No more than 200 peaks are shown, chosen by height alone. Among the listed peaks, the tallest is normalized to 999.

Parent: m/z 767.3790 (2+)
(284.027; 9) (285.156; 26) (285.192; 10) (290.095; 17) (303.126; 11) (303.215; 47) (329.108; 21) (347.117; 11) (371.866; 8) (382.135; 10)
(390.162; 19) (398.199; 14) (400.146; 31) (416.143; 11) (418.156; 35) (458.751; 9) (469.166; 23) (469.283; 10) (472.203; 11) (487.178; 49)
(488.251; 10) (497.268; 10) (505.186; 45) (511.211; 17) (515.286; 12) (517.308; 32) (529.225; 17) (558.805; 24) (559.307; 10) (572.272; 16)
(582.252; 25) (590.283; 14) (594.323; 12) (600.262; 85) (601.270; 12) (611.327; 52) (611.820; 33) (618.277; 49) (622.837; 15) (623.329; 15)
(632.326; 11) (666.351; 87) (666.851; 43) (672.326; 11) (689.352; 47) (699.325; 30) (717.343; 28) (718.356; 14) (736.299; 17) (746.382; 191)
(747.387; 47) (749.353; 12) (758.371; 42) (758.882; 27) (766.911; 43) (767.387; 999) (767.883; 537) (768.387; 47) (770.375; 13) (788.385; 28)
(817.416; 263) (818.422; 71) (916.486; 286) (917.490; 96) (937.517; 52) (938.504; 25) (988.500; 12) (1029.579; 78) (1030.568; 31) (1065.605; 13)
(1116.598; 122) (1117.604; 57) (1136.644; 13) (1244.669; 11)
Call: SDSGASIVAGGDVDRK (confidence 0.99)
Mods: none; Calculated monoisotopic mass: 1532.7431 Da; Bond coverage: 12 of 15; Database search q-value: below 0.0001; Organism: Myxococcus xanthus; Observed mass: 1532.743 Da; Residues the ladder does not order: S1-D2, V13-D14, R15-K16
Peak labels: 303.215 y2; 517.308 y4; 632.326 y5; 689.352 y6; 746.382 y7; 817.416 y8; 916.486 y9; 458.751 y9(2+); 1029.579 y10; 515.286 y10(2+); 1116.598 y11; 558.805 y11(2+); 594.323 y12(2+); 1244.669 y13; 622.837 y13(2+); 666.351 y14(2+); 290.095 b3; 347.117 b4; 418.156 b5; 505.186 b6; 618.277 b7; 717.343 b8; 788.385 b9; 672.326 y6-NH3; 329.108 b4-H2O; 400.146 b5-H2O; 487.178 b6-H2O; 600.262 b7-H2O; 699.325 b8-H2O; 770.375 b9-H2O; 390.162 a5; 590.283 a7; 758.371 precursor-H2O(2+); 559.307 y11(2+) iso1; 601.270 b7-H2O iso1; 666.851 y14(2+) iso1; 747.387 y7 iso1; 818.422 y8 iso1; 917.490 y9 iso1; 1117.604 y11 iso1
Likely also present: GQVLAKPGSITPHTK/2 at m/z 767.44, with 285.156 b3; 937.517 y9; 1065.605 y10; 1136.644 y11

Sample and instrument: Species sampled: Myxococcus xanthus DK 1622. Experimental condition: strain: DK1622 background; material: cells. Digest: trypsin. Mass spectrometer: Orbitrap Exploris 480. Fragmentation method: HCD.